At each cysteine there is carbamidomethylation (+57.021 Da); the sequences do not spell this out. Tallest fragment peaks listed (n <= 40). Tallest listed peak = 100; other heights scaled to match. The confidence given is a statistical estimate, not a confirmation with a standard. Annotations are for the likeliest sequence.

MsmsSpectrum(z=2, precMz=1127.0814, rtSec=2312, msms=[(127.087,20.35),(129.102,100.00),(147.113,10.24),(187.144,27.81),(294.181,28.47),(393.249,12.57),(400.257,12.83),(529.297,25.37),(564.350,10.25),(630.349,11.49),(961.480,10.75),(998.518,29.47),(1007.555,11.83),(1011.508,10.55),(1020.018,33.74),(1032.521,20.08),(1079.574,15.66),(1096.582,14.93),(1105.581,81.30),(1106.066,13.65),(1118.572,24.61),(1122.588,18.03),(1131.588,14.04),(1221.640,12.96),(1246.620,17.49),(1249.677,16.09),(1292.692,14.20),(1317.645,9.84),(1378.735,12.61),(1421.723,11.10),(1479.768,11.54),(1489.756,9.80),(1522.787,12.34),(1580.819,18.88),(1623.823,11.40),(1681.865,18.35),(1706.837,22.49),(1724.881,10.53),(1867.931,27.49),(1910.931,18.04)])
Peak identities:
- 129.102: y1-H2O
- 147.113: y1
- 187.144: a2
- 294.181: y2
- 393.249: y3
- 400.257: b4
- 529.297: b5
- 564.350: y4
- 630.349: b6
- 961.480: b9
- 1007.555: y9
- 1011.508: y19-NH3^2
- 1020.018: y19^2
- 1032.521: b10
- 1118.572: precursor-NH3^2
- 1122.588: y10
- 1131.588: b11
- 1221.640: y11
- 1246.620: b12
- 1292.692: y12
- 1317.645: b13
- 1421.723: y13
- 1489.756: b15
- 1522.787: y14
- 1623.823: y15
- 1706.837: y16-H2O
- 1724.881: y16
- 1910.931: y18
Peptide matches: {"TLKGETTTEAVDAATAEK[+43.0058]VFK": "high"}
PTMs: carbamylation on K18
Precursor mass error: -2.4 ppm
Share of listed intensity explained: 66%
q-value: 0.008
Taxon: Streptococcus sp.
Observed mass: 2252.148 Da
Order not fixed by the main ion series: T1-L2, A14-T15, A16-E17

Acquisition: The sample material stems from Rattus norvegicus. Digestion: trypsin. Mass spectrometer: LTQ Orbitrap Elite.